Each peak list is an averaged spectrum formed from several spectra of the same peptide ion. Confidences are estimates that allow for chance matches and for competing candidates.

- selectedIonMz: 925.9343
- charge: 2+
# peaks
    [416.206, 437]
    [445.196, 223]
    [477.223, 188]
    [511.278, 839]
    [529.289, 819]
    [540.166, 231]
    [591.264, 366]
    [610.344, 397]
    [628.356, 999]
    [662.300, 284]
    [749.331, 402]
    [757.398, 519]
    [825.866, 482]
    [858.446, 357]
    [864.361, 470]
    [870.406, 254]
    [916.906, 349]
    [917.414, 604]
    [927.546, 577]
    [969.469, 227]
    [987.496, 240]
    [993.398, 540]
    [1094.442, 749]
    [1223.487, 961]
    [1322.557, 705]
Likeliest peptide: SLQSLVETEDSANQDSK [99%]
Molecular formula: C74H123N21O34 | Calculated mass: 1849.8541 Da | Order taken from the database: S1-L2, Q3-S4, Q14-K17
Annotation:
416.206 b4
477.223 y4
511.278 b5-18
529.289 b5
591.264 y5
610.344 b6-18
628.356 b6
662.300 y6
749.331 y7
757.398 b7
825.866 y15(2+)
858.446 b8
864.361 y8
916.906 parent-18(2+)
917.414 parent-17(2+)
969.469 b9-18
987.496 b9
993.398 y9
1094.442 y10
1223.487 y11
1322.557 y12

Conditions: The specimen is from Zea mays. Fragmented using CID.